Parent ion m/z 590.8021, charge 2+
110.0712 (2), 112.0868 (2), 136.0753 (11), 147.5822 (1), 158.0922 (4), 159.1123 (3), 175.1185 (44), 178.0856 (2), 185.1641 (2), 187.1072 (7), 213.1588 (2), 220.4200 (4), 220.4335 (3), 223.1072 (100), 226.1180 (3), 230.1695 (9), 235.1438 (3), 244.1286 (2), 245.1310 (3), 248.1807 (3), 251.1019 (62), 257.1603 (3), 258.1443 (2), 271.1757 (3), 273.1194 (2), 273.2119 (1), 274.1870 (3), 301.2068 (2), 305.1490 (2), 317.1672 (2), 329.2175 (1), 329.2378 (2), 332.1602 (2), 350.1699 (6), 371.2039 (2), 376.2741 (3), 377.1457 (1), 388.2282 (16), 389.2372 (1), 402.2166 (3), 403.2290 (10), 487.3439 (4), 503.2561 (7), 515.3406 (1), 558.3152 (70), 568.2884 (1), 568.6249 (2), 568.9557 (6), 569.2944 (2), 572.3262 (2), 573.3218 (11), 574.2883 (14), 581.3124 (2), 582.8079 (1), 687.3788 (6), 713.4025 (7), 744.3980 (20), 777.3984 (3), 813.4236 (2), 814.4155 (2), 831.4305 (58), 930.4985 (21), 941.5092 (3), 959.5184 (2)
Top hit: SYVSGLADNVR
Probability: 99%
Next best: none
Modified residues: none
Molecular formula: C50H81N15O18
Theoretical neutral mass: 1179.5884 Da
Mass error: +1.1 ppm
Matched intensity: 68%
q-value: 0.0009
Protein match: Sec translocon accessory complex subunit YajC (yajC, A0A6P1ZHS1)
Position in protein: 99-109
Taxon: Oceanidesulfovibrio marinus
Observed mass: 1179.590 Da
Order taken from the database: S1-Y2
Fragment annotation:
- 112.0868: Imm-R-NH3
- 136.0753: Imm-Y
- 158.0922: y1-NH3
- 159.1123: internal-VS-CO
- 175.1185: y1
- 187.1072: internal-VS
- 223.1072: a2
- 226.1180: internal-VSG-H2O
- 244.1286: internal-VSG
- 251.1019: b2
- 257.1603: y2-NH3
- 258.1443: internal-SGL
- 274.1870: y2
- 332.1602: b3-H2O
- 350.1699: b3
- 371.2039: y3-NH3
- 388.2282: y3
- 503.2561: y4
- 574.2883: y5
- 687.3788: y6
- 744.3980: y7
- 813.4236: y8-H2O
- 831.4305: y8
- 930.4985: y9

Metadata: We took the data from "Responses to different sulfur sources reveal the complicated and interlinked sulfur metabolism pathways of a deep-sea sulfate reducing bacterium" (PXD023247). Taxonomy: Oceanidesulfovibrio marinus. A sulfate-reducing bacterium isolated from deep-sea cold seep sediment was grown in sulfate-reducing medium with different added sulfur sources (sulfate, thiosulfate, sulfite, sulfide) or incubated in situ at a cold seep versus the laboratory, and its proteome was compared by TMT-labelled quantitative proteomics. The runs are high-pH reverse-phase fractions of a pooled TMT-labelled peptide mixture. Conditions of this sample: run type: fraction series; strain: CS1; material: cells. Protease used: trypsin. MS instrument: Q Exactive Plus | fragmentation: HCD.